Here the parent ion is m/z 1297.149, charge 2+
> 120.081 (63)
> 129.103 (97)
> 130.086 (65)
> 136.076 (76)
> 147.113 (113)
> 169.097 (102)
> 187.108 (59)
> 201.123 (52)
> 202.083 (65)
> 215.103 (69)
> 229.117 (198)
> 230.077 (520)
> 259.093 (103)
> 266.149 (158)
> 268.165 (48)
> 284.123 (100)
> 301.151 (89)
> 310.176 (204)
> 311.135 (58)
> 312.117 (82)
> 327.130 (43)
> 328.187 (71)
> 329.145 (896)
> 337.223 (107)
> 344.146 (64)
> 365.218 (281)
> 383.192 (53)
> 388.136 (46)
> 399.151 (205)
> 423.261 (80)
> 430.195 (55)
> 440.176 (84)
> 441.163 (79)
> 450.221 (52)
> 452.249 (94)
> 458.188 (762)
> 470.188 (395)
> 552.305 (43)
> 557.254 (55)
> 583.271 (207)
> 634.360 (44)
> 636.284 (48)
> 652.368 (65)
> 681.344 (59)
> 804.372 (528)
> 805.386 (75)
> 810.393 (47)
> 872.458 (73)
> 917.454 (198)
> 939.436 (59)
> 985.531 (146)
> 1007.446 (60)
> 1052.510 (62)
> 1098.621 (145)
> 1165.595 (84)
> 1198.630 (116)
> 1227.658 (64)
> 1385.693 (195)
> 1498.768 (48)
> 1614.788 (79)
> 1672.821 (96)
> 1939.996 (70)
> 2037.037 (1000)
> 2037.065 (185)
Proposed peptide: NDVEVPPAVSSLGYLLEEEELYK (firm, 99%)
Molecular formula: C117H181N25O41 | Theoretical neutral mass: 2592.2847 Da | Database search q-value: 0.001 | Precursor neutral mass: 2592.283 Da | Stretches of unproven order: N1-D2, P7-V9, G13-Y14
Annotated peaks:
129.103 y1-H2O
130.086 y1-NH3
136.076 immonium Y
147.113 y1
169.097 int PA
187.108 int VS
201.123 int SL
202.083 a2
215.103 int DV
229.117 int VE
230.077 b2
259.093 int EE
266.149 int PPA
268.165 int PAV
301.151 a3
310.176 y2
311.135 b3-H2O
312.117 b3-NH3
328.187 int VEV
329.145 b3
344.146 int DVE
365.218 int VPPA
388.136 int EEE
423.261 y3
430.195 a4
440.176 b4-H2O
441.163 b4-NH3
452.249 int PPAVS
458.188 b4
552.305 y4
557.254 b5
681.344 y5
805.386 b8-NH3
810.393 y6
939.436 y7
1052.510 y8
1165.595 y9
1385.693 y11
1498.768 y12
1672.821 y14
1939.996 y17
2037.037 y18

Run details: Species listed for the study: Spodoptera frugiperda and Trichoplusia ni. Sample conditions: strain: Sf21; material: cells; extract: tryptic peptides, high pH reversed-phase prefractionated; method: MaxQuant Andromeda peak list, HCD FTMS. Cleavage enzyme: trypsin. Charge deconvolution was applied to those fragments whose charge was readable.